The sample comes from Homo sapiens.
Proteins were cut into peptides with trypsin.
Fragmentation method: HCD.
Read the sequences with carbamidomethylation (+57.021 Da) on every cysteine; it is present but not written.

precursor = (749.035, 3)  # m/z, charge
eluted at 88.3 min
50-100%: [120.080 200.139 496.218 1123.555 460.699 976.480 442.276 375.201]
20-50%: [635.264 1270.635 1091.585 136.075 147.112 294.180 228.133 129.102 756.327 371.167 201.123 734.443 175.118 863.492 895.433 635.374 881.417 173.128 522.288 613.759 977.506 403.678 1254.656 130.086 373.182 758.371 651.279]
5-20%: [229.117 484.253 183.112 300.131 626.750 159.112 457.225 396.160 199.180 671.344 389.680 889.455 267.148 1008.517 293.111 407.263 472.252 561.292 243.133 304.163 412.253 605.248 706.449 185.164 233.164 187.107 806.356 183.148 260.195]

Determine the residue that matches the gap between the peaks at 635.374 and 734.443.
The separation is 99.069, consistent with valine (V) at residue mass 99.068.

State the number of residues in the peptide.
The peptide is 19 residues long.

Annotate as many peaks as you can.
imm F (120.08); b9^2+ (496.22); b8^2+ (460.70); b11^2+ (635.26); y9 (1091.59); imm Y (136.08); y1 (147.11); y2 (294.18); y1-18 (129.10); b13^2+ (756.33); int. DL-28 (201.12); y6 (734.44); y7 (863.49); y5 (635.37); y4 (522.29); b7^2+ (403.68); y10 (1254.66); y1-17 (130.09); b6-18 (651.28); int. DL (229.12); b11-17^2+ (626.75); int. DLEV (457.23); b3 (396.16); y3 (407.26); int. LE (243.13); b7 (806.36)

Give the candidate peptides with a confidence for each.
- [Carbamyl]-NTHATTHNAYDLEVIDIFK (prob. 99%)

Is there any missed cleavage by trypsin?
Missed sites: 0.

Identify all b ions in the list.
b3, b7, b8, b9, b11 and b13.

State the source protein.
Poly [ADP-ribose] polymerase 1 (PARP1, P09874), residues 820 to 838.

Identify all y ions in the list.
y1, y2, y3, y4, y5, y6, y7, y9 and y10.